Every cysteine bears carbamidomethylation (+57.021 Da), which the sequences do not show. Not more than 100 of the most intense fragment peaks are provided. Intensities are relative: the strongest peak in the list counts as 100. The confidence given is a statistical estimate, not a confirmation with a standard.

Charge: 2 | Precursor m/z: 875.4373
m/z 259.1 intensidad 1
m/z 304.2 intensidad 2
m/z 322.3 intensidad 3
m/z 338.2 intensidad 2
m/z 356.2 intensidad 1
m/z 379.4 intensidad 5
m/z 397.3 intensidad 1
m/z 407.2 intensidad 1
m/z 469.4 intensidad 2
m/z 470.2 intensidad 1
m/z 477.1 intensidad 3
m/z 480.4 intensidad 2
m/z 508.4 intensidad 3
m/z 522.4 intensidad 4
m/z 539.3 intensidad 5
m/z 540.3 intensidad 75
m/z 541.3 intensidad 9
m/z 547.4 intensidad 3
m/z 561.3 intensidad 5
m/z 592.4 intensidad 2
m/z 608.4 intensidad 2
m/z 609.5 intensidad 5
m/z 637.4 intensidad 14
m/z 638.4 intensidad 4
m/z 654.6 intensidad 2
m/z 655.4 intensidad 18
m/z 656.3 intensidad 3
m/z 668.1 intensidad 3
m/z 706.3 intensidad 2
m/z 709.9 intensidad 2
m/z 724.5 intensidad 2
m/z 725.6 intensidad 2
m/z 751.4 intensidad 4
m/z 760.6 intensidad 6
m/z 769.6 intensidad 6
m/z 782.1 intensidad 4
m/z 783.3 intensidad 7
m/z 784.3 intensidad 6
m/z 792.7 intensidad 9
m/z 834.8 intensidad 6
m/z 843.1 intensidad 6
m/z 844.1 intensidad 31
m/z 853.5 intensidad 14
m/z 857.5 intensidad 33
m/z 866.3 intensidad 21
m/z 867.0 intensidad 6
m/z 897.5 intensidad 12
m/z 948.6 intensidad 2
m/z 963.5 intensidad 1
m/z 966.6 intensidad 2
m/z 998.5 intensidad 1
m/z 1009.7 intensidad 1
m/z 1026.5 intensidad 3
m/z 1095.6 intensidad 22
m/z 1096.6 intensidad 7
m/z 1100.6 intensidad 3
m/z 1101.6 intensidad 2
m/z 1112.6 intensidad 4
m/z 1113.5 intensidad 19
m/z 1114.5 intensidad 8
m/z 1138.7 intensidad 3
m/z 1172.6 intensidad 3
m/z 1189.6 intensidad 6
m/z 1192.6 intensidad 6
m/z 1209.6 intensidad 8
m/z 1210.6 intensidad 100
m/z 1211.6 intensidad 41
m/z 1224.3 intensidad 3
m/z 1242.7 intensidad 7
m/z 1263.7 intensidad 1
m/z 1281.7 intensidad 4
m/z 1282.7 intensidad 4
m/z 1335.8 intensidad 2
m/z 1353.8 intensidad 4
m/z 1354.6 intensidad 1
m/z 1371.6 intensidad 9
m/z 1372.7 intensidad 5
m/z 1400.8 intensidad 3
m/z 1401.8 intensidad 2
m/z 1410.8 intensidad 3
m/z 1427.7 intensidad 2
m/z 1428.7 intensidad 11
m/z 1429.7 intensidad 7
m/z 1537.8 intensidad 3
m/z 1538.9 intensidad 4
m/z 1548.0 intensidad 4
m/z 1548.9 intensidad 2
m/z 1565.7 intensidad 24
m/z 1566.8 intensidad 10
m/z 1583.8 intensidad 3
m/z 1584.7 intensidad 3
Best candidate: IVR(+10.01)EESELEDAFHR(+10.01)
Confidence in the match: secure, 99%
Chemical formula: C62[13C]12H116N14[15N]8O26 | Precursor mass error: +0.2 ppm | Explained intensity: 67% | Bonds covered: 11 of 13 | Organism: Staphylococcus aureus | Measured neutral mass: 1748.860 Da
Fragment ions:
322.3: y2
379.4: b3
508.4: b4
522.4: y4-H2O
540.3: y4
541.3: y4+i
609.5: a5
637.4: b5
655.4: y5
656.3: y5+i
706.3: b6-H2O
724.5: b6
769.6: y12(2+)
853.5: b7
866.3: p-H2O(2+)
897.5: y7
1026.5: y8
1095.6: b9
1113.5: y9
1114.5: y9+i
1192.6: b10-H2O
1210.6: b10
1211.6: b10+i
1242.7: y10
1263.7: b11-H2O
1281.7: b11
1282.7: b11+i
1353.8: y11-H2O
1371.6: y11
1372.7: y11+i
1410.8: b12-H2O
1428.7: b12
1429.7: b12+i
1565.7: b13
1566.8: b13+i

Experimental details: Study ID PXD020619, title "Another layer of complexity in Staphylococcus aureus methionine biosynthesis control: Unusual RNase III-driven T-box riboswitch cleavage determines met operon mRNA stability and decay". In terms of species, the sample is from Staphylococcus aureus subsp. aureus str. Newman. The enzyme used for digestion was trypsin. Fragment masses are of low resolution, good to about 0.5 m/z.